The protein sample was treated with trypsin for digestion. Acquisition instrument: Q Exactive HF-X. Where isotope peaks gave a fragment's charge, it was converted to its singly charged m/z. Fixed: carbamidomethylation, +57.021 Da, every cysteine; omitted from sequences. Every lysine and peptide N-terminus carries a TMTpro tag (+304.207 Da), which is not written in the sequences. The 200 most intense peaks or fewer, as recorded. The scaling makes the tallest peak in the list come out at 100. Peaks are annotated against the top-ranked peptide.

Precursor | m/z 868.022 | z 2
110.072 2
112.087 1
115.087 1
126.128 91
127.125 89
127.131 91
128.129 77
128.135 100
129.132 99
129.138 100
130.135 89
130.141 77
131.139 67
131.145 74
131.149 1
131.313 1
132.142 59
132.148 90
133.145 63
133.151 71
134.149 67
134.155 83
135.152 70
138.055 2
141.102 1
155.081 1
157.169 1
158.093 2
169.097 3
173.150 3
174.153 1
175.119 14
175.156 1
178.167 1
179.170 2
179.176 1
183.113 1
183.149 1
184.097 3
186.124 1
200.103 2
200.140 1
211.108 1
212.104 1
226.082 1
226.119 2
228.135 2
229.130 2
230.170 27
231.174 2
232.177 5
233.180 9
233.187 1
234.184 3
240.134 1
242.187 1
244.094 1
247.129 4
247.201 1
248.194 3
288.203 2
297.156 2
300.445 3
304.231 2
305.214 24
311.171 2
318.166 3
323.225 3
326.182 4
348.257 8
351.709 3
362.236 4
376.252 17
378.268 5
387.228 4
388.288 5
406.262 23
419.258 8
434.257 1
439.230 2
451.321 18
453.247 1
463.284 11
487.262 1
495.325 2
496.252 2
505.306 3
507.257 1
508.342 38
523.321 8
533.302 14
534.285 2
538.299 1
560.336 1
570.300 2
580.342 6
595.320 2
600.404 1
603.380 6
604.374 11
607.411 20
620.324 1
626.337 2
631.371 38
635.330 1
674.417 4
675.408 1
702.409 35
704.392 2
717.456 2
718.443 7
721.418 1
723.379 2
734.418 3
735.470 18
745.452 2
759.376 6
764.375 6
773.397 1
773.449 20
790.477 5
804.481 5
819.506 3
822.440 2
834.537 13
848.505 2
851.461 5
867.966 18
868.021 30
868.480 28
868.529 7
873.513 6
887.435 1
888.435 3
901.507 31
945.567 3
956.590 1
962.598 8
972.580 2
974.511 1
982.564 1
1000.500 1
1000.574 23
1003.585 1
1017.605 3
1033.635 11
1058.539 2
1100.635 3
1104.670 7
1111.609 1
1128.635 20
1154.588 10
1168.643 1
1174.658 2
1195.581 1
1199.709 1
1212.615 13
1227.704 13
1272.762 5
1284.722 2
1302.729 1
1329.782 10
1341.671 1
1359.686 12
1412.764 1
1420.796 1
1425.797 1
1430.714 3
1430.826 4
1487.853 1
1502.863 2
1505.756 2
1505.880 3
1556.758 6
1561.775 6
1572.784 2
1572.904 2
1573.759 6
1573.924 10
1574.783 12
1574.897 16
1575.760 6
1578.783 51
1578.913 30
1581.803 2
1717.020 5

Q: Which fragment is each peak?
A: 126.13 reporter ion | 127.13 reporter ion | 127.13 reporter ion | 128.13 reporter ion | 128.14 reporter ion | 129.13 reporter ion | 129.14 reporter ion | 130.14 reporter ion | 130.14 reporter ion | 131.14 reporter ion | 131.15 reporter ion | 131.15 reporter ion | 132.14 reporter ion | 132.15 reporter ion | 133.15 reporter ion | 133.15 reporter ion | 134.15 reporter ion | 134.16 reporter ion | 135.15 reporter ion | 141.10 internal PA-CO | 155.08 internal GP | 169.10 internal PA | 200.10 internal AQ | 200.14 internal QV-CO | 226.12 internal GPA | 228.14 internal QV | 240.13 internal PAA | 297.16 internal GPAA | 305.21 tag ion | 311.17 internal PAAA | 378.27 a1 | 406.26 b1 | 439.23 internal PAAAQ | 451.32 y1 | 463.28 b2 | 508.34 y2 | 538.30 internal PAAAQV | 560.34 b3 | 603.38 a4 | 607.41 y3 | 631.37 b4 | 674.42 a5 | 702.41 b5 | 717.46 y4-H2O | 718.44 y4-NH3 | 735.47 y4 | 745.45 a6 | 773.45 b6 | 834.54 y5 | 868.02 precursor^2 | 868.53 precursor^2 isotope | 873.51 a7 | 901.51 b7 | 945.57 y6-NH3 | 962.60 y6 | 972.58 a8 | 982.56 b8-H2O | 1000.57 b8 | 1033.64 y7 | 1100.64 a9 | 1104.67 y8 | 1111.61 b9-NH3 | 1128.64 b9 | 1199.71 a10 | 1227.70 b10 | 1272.76 y10 | 1284.72 b11 | 1329.78 y11

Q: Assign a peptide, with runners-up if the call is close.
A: TGPAAAQVQVGK (0.99)